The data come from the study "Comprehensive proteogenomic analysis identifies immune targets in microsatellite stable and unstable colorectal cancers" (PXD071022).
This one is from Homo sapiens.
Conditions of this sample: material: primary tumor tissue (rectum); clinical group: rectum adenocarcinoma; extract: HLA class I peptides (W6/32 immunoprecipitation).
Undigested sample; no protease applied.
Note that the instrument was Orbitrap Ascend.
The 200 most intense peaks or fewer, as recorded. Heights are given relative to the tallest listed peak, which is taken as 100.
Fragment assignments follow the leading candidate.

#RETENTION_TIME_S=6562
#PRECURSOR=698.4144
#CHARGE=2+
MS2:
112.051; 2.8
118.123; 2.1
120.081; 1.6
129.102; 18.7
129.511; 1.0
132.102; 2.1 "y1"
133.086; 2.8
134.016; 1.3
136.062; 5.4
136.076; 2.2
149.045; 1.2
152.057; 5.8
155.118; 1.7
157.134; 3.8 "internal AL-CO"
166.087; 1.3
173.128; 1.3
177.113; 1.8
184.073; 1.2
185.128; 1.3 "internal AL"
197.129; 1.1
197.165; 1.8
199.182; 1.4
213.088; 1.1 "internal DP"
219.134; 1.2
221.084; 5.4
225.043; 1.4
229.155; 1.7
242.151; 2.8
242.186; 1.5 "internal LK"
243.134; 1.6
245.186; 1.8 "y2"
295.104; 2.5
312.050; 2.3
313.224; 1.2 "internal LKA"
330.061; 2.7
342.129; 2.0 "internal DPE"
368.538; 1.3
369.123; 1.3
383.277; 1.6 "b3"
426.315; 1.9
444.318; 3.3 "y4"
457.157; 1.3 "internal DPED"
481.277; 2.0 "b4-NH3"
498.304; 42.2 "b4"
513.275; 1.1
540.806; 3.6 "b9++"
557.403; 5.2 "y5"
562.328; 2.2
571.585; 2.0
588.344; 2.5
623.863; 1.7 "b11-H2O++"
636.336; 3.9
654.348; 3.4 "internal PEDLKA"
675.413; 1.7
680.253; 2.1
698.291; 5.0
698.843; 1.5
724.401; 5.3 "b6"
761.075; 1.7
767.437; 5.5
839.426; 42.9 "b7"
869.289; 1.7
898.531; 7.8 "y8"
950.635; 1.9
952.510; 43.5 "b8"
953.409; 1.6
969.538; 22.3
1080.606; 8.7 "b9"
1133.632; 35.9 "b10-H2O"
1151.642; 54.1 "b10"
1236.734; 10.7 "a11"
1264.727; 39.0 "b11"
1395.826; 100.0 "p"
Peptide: RIIDPEDLKALL (very high)
Modifications: none
Formula: C63H110N16O19
Theoretical neutral mass: 1394.8133 Da
Intensity explained: 75%
Bonds covered: 8 of 11
Measured neutral mass: 1394.814 Da